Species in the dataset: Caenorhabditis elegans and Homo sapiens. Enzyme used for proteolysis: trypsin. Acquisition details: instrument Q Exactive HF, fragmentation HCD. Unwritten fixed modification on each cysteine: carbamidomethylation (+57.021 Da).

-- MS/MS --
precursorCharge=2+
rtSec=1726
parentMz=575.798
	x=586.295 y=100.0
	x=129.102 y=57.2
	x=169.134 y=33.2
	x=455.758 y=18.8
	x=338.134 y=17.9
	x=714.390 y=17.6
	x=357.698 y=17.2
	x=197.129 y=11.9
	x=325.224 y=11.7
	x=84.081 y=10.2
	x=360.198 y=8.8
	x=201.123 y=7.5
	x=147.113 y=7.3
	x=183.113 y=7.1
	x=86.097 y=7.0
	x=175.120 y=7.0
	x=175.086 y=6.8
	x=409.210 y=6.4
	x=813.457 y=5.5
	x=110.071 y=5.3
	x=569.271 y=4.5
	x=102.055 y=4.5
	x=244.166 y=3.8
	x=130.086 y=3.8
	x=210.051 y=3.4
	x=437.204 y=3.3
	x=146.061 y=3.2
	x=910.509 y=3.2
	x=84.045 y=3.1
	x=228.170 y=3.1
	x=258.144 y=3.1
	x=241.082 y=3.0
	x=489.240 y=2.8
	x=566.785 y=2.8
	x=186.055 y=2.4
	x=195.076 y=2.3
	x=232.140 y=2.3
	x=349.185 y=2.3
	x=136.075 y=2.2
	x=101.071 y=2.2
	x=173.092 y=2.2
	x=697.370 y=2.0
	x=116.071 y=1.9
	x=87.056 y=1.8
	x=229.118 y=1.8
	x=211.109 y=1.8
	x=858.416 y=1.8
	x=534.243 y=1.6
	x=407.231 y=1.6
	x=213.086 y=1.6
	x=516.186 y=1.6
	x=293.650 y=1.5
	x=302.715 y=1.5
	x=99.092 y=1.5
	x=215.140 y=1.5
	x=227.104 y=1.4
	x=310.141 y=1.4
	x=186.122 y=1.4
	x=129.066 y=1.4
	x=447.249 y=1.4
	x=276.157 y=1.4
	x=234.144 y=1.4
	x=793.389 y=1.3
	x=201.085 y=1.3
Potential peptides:
1. (-17.03)-QEPVKPEQGR | 0.99
Modifications: cyclisation to pyroglutamate on the N-terminus
Formula: C49H79N15O17
Calculated monoisotopic mass: 1149.5778 Da
Matched intensity: 67%
Cleavages seen: 8 of 9
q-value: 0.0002
Source protein: Ras-like GTP-binding protein rhoA (rho-1, Q22038)
Location: 136-145
Species: Caenorhabditis elegans
Neutral mass: 1149.581 Da
Order not shown by the fragments: Q1-E2
Fragment ions:
  586.295 y5
  169.134 int PV-CO
  455.758 y8^2
  338.134 b3
  714.390 y6
  357.698 y6^2
  197.129 int PV
  325.224 int PVK
  84.081 imm. K-NH3
  360.198 y3
  175.120 y1
  409.210 a4
  813.457 y7
  569.271 y5-NH3
  102.055 imm. E
  437.204 b4
  910.509 y8
  84.045 a1
  228.170 int VK
  241.082 b2
  489.240 y4
  566.785 p-H2O^2
  232.140 y2
  349.185 y6-NH3^2
  101.071 imm. Q
  407.231 y7^2
  213.086 a2
  293.650 y5^2
  227.104 int EP
  310.141 a3
  447.249 y8-NH3^2